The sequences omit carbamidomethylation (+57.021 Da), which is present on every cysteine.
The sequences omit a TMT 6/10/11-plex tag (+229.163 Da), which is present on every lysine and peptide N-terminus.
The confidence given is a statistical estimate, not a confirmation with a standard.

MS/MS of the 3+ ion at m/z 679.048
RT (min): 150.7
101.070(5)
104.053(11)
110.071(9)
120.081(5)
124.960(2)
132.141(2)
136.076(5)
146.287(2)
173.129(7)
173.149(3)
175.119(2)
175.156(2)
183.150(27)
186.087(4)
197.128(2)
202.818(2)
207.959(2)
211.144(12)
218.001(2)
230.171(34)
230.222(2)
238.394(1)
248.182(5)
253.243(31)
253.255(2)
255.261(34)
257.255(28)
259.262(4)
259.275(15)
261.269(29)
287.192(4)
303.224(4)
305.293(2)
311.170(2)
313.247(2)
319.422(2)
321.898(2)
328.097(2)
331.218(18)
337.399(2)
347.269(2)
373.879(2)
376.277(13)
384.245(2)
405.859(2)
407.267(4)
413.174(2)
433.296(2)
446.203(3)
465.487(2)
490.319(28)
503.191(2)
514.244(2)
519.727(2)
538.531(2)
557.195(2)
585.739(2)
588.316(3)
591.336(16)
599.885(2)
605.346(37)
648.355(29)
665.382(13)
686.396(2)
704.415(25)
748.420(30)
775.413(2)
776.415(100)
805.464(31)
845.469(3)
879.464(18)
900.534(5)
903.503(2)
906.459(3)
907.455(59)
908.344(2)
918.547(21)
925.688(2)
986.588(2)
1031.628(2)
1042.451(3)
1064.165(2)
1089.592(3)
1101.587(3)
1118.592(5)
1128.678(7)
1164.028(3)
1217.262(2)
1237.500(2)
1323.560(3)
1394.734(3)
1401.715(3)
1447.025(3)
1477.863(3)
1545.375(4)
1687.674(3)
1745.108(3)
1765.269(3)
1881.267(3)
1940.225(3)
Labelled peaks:
101.070  imm Q
104.053  imm M
136.076  imm Y
183.150  internal PI-CO
186.087  internal GQ
211.144  internal PI
230.171  tag ion
303.224  a1
331.218  b1
376.277  y1
446.203  internal PYGQ
490.319  y2
588.316  y3-NH3
591.336  b3
605.346  y3
648.355  b4
704.415  y4
748.420  a5
776.415  b5
805.464  y5
879.464  a6
900.534  y6-H2O
907.455  b6
918.547  y6
1031.628  y7
1128.678  y8
First choice: TPYGQMPILTVDNK [99%]
Mods: only the fixed ones
Elemental formula: C86[13C]8H153N19[15N]2O26S
Theoretical neutral mass: 2034.1225 Da
Backbone bonds with an ion: 12 of 13
Measured neutral mass: 2034.122 Da

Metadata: The material is from Mytilus galloprovincialis. Sample conditions: run type: fraction series; material: gills; mixed conditions: control, solvent control (acetone) and TDCPP 10 µg/L at 7 and 28 days; extract: high pH reversed-phase peptide fraction; fraction: fraction 6. Digestion was done with trypsin. Acquisition instrument: LTQ Orbitrap Elite.